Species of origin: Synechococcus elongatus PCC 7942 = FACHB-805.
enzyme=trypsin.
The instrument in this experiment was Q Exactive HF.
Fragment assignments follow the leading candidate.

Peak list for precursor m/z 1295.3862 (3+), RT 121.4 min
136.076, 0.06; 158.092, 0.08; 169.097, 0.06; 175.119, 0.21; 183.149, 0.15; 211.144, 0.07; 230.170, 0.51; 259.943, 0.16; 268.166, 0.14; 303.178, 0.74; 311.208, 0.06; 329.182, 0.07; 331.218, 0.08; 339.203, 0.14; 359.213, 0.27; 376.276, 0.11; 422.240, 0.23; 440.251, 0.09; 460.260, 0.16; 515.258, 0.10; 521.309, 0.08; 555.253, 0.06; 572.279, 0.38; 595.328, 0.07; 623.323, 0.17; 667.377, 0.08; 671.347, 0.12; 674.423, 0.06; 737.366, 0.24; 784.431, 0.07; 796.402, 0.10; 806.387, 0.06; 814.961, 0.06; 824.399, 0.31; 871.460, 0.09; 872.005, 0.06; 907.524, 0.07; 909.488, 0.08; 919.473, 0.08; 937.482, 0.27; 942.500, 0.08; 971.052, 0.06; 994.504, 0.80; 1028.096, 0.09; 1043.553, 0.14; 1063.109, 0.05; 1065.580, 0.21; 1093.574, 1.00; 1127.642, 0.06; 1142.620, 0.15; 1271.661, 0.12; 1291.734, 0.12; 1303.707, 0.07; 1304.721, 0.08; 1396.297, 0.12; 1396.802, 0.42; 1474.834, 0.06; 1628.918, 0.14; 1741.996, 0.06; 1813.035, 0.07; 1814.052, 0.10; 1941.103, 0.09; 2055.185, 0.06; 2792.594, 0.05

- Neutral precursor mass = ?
  3883.137 Da, found by subtracting 1.00728 from the m/z and multiplying the difference by 3.

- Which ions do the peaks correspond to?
  Imm-Y 136.076
y1-NH3 158.092
y1 175.119
int(PI-CO) 183.149
int(PI) 211.144
whole tag 230.170
int(PIG) 268.166
y3 303.178
int(TVQ) 329.182
a1 331.218
int(PIGA) 339.203
b1 359.213
int(PIGAT) 440.251
b2 460.260
y5 515.258
y6-NH3 555.253
y6 572.279
a3 595.328
b3 623.323
y7 671.347
b4 737.366
y8 784.431
a5 796.402
b5-H2O 806.387
y14++ 814.961
b5 824.399
y9 871.460
a6 909.488
b6-H2O 919.473
b6 937.482
y10 942.500
y17++ 971.052
b7 994.504
y11 1043.553
y19++ 1063.109
a8 1065.580
b8 1093.574
y12 1142.620
y13 1271.661
b10 1303.707
b10 M+1 1304.721
y26++ 1396.297
y14 1628.918
y15 1741.996
y16 1813.035
y16 M+1 1814.052
y17 1941.103

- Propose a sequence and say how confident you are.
  (+229.16)-ETYNSLGVPIGATVQAIQAIK(+229.16)EVTASLVGPDAGR, 99%

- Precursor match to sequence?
  We calculate m/z 1295.3893, so the error is -2.4 ppm.

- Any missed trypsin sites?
  Missed after K21; count 1.